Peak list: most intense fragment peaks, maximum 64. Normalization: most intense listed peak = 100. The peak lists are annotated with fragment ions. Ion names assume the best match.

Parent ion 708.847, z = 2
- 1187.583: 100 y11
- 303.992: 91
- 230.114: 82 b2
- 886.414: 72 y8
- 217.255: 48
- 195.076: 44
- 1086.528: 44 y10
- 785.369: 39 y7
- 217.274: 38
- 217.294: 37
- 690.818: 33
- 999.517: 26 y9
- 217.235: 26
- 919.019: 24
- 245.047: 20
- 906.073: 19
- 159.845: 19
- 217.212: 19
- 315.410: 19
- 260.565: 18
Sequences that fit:
  TQTSITESSATYK (very likely)
Modified residues: none | Molecular formula: C59H97N15O25 | Monoisotopic mass: 1415.6780 Da | From protein: Signal recognition particle receptor subunit beta (srprb, Q6DGW3) | Organism: Danio rerio | Precursor neutral mass: 1415.679 Da | Residues the ladder does not order: T1-Q2, E7-K13

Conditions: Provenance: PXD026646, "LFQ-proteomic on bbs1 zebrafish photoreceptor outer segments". The sample was sourced from Danio rerio. The proteins were cleaved with trypsin. MS instrument: Q Exactive HF | fragmentation: HCD.